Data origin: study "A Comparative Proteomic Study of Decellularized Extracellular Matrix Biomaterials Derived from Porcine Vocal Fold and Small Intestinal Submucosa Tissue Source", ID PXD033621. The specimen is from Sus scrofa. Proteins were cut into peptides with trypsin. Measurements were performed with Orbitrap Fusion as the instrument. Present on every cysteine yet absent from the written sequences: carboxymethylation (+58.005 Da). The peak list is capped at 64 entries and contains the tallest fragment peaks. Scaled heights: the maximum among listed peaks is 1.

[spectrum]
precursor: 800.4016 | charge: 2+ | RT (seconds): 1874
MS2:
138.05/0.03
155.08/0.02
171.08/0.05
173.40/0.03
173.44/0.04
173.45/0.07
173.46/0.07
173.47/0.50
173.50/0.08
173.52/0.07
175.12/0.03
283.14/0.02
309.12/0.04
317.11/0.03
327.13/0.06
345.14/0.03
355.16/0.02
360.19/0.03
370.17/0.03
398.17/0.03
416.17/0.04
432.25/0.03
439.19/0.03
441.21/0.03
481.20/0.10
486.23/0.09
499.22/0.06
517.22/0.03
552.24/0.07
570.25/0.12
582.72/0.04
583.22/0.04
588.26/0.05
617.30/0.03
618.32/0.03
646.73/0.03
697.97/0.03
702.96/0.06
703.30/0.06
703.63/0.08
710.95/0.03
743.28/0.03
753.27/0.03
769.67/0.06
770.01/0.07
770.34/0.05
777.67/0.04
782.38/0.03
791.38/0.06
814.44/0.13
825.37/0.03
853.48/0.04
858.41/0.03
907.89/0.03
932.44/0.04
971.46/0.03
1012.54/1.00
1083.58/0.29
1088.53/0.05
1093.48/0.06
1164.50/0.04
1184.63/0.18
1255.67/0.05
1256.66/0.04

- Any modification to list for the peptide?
  Modifications to report: none.

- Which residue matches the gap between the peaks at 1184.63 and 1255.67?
  Observed 71.04, residue mass 71.04, matched to alanine (A).

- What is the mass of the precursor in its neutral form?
  A neutral mass of 1598.789 Da follows from (m/z − 1.00728) × 2.

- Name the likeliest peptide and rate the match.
  * ESQATAPTPVGEAVSR, 99%

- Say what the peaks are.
  175.12 y1, 327.13 b3-H2O, 345.14 b3, 398.17 b4-H2O, 416.17 b4, 432.25 y4, 499.22 b5-H2O, 517.22 b5, 570.25 b6-H2O, 588.26 b6, 618.32 y6, 791.38 p-H2O++, 814.44 y8, 1012.54 y10, 1083.58 y11, 1184.63 y12, 1255.67 y13

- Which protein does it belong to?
  Calpastatin (CAST, P12675), residues 397 to 412 (other genes whose proteins hold it: 24).

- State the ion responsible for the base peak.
  At m/z 1012.54: y10, corresponding to the last 10 residues (PTPVGEAVSR), charge 1+.

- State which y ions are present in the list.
  y1, y4, y6, y8, y10, y11, y12 and y13.

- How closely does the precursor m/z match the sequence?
  We calculate m/z 800.4023, so the error is -0.9 ppm.